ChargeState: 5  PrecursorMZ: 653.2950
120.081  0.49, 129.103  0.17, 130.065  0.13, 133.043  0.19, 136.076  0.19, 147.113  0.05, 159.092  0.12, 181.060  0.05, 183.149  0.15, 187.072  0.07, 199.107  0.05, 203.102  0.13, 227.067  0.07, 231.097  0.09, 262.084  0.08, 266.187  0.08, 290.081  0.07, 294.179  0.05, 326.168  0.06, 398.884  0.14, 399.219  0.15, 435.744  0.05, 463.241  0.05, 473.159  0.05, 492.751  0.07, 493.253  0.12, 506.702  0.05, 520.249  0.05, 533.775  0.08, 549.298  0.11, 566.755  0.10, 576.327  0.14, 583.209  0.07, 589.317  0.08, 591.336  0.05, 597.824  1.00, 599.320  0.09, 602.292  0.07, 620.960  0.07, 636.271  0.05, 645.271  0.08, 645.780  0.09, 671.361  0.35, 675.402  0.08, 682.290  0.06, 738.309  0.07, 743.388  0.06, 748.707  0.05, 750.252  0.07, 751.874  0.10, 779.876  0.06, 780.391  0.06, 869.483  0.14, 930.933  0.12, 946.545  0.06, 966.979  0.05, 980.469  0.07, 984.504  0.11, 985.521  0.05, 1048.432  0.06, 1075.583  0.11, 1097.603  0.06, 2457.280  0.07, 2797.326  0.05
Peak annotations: y1 = 147.113, y3 = 463.241, y4 = 576.327, y5 = 675.402, y7 = 869.483, y8 = 984.504, y8 2+ = 492.751, y9 = 1097.603, y9 2+ = 549.298, y10 2+ = 597.824, y10 3+ = 398.884, y11 2+ = 671.361, y13 2+ = 779.876, y13 3+ = 520.249, b2 = 290.081, b6 = 750.252, b11 2+ = 645.271, b13 2+ = 738.309, y1-H2O = 129.103, y10-NH3 2+ = 589.317, b11-H2O 2+ = 636.271, a1 = 133.043, a2 = 262.084, int. AD = 187.072, int. PLD = 326.168, imm(F) = 120.081, y10 3+ 13C = 399.219
Ranking:
1. C(+57.02)EDC(+57.02)GKPLSIEADDNGC(+57.02)FPLDGHVLC(+57.02)RK (prob. 0.99)
Modified residues: carbamidomethylation on C1, carbamidomethylation on C4, carbamidomethylation on C17 and carbamidomethylation on C26 | Formula: C134H212N40O47S4 | Theoretical neutral mass: 3261.4311 Da | Share of listed intensity explained: 58% | Bonds covered: 14 of 27 | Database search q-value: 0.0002 | Taxon: Homo sapiens

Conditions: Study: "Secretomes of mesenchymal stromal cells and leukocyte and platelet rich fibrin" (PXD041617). Species: Homo sapiens. Sample conditions: material: L-PRF conditioned medium; extract: conditioned medium, 3 kDa ultrafiltration. Proteolysis: trypsin. The spectra come from LTQ Orbitrap Elite, and fragmentation was by HCD.